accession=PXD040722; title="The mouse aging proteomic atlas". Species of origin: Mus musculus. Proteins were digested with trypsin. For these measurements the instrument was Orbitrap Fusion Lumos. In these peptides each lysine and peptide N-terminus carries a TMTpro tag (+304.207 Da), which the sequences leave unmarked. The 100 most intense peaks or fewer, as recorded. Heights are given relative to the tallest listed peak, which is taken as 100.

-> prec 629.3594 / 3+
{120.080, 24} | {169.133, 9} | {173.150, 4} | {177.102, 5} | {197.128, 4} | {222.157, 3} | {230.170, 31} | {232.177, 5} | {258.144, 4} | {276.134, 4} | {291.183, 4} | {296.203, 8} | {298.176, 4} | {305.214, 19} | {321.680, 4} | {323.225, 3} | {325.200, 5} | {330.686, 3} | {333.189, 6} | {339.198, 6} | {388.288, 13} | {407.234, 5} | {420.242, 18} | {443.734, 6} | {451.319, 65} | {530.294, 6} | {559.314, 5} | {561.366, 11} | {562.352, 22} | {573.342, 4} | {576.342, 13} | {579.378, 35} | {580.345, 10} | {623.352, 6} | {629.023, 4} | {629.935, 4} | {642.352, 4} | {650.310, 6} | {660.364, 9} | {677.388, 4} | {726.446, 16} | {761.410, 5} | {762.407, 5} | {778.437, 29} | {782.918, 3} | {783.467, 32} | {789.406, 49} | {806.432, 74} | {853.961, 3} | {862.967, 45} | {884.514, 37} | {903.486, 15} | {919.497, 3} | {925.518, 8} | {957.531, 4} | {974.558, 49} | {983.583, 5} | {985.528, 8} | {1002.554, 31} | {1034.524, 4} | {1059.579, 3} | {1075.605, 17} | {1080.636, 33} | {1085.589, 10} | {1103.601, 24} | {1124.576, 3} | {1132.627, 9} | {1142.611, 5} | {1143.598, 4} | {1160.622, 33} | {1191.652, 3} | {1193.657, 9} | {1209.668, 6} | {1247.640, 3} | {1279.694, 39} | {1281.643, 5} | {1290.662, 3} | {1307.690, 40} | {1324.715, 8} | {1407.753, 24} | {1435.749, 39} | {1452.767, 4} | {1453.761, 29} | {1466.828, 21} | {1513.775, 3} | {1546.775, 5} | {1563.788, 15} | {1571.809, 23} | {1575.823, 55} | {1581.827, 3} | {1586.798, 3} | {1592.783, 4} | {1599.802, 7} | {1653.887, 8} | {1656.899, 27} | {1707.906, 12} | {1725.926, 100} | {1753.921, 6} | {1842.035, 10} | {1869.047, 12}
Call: DRTEPVTGFQK (0.99)
Molecular formula: C71[13C]14H138N18[15N]4O25; Monoisotopic mass: 1885.0555 Da; From protein: Lipoamide acyltransferase component of branched-chain alpha-keto acid dehydrogenase complex, mitochondrial (Dbt, P53395); Position in protein: 251-261
Fragment assignments: 120.080 -> F immonium | 169.133 -> int PV-28 | 197.128 -> int PV | 258.144 -> int VTG | 276.134 -> int FQ | 298.176 -> int PVT | 305.214 -> whole tag | 330.686 -> b3-17^2+ | 339.198 -> b3^2+ | 420.242 -> b1 | 443.734 -> b5-17^2+ | 451.319 -> y1 | 559.314 -> b2-17 | 561.366 -> y2-18 | 562.352 -> y2-17 | 576.342 -> b2 | 579.378 -> y2 | 623.352 -> prec-18^3+ | 660.364 -> b3-17 | 677.388 -> b3 | 726.446 -> y3 | 778.437 -> a4 | 783.467 -> y4 | 789.406 -> b4-17 | 806.432 -> b4 | 884.514 -> y5 | 903.486 -> b5 | 974.558 -> a6 | 983.583 -> y6 | 985.528 -> b6-17 | 1002.554 -> b6 | 1075.605 -> a7 | 1080.636 -> y7 | 1085.589 -> b7-18 | 1103.601 -> b7 | 1132.627 -> a8 | 1142.611 -> b8-18 | 1143.598 -> b8-17 | 1160.622 -> b8 | 1209.668 -> y8 | 1279.694 -> a9 | 1290.662 -> b9-17 | 1307.690 -> b9 | 1407.753 -> a10 | 1435.749 -> b10 | 1466.828 -> y10